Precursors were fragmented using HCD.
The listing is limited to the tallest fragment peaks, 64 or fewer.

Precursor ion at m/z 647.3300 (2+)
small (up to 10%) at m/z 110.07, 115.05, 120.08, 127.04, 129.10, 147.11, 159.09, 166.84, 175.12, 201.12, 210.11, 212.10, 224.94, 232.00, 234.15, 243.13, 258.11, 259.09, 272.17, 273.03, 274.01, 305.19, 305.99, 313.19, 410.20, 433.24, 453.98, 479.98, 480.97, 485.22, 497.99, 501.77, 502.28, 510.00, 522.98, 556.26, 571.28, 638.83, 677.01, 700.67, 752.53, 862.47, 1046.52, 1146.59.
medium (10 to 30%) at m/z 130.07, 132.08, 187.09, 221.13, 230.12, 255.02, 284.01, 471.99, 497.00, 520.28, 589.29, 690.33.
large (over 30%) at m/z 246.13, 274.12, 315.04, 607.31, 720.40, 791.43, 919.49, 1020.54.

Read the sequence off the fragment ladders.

The precursor sits at m/z 647.3300 with charge 2+, so the neutral mass is 1292.645 Da.

Starting from water plus a proton (19.018), the y series reads from the C-terminus:
y1 147.11: +128.09 = K
y3 305.19: +158.08 = a gap that fits A + S, or G + T (order open)
y4 433.24: +128.05 = Q
y5 520.28: +87.04 = S
y6 607.31: +87.03 = S
y7 720.40: +113.09 = L/I
y8 791.43: +71.03 = A
y9 862.47: +71.04 = A
y10 919.49: +57.02 = G
y11 1020.54: +101.05 = T
Last y -> MH+ (whole peptide): 273.11 = a gap that fits C(+57.02) + L/I, or S + W (order open)

That gives {273.11}TGAALSSQ{158.08}K; these steps do not settle the rest. I and L are not distinguished.

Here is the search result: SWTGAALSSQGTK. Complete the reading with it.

273.11: SW, 273.111 by calculation
158.08: GT, 158.069 by calculation
Total: 1292.636 Da calculated, 1292.645 Da from the precursor.

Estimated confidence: 99%
Explained peaks: y(1)+ (147.11); y(3)+ (305.19); y(4)+ (433.24); y(5)+ (520.28); y(6)+ (607.31); y(7)+ (720.40); y(8)+ (791.43); y(9)+ (862.47); y(10)+ (919.49); y(11)+ (1020.54); b(2)+ (274.12); y(1)-H2O+ (129.10); y(6)-H2O+ (589.29); y(11)-H2O++ (501.77); b(5)-H2O+ (485.22); b(6)-H2O+ (556.26); a(2)+ (246.13); int. LS (201.12); int. TGA-H2O (212.10); int. TGA (230.12); int. GAAL (313.19); imm W (159.09)